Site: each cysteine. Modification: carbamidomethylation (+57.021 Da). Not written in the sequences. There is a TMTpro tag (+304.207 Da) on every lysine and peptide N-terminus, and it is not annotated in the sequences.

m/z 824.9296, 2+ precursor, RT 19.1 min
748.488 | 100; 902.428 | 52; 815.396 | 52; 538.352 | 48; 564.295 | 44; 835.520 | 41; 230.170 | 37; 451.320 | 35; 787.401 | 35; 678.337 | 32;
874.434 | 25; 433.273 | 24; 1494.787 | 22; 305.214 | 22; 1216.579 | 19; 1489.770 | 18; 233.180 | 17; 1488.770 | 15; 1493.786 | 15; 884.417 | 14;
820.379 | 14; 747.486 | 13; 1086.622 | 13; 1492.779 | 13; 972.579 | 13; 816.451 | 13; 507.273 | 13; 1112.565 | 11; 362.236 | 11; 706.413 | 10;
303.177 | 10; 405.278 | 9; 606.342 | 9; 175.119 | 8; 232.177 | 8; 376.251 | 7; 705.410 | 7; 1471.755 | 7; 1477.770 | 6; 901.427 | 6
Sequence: QPIADTEASEQR
Confidence: 90%
Alternative assignments: none found
PTMs: only the fixed ones
Formula: C62[13C]7H114N18[15N]2O26
Calculated mass: 1647.8389 Da
Intensity explained: 12%
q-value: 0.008
Source protein: Nucleoporin NUP188 (Nup188, F1LRC6)
Protein positions: 1539-1550
Organism: Rattus norvegicus
Precursor neutral mass: 1647.845 Da
Residues the ladder does not order: P2-D5, T6-E10
Peak annotations: 175.12: y1; 303.18: y2; 305.21: intact tag; 405.28: a1; 433.27: b1; 820.38: y7; 1216.58: y11

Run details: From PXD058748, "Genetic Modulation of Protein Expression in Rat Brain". Source species: Rattus norvegicus. Proteins were proteolysed with trypsin. Acquisition: HCD on Orbitrap Fusion.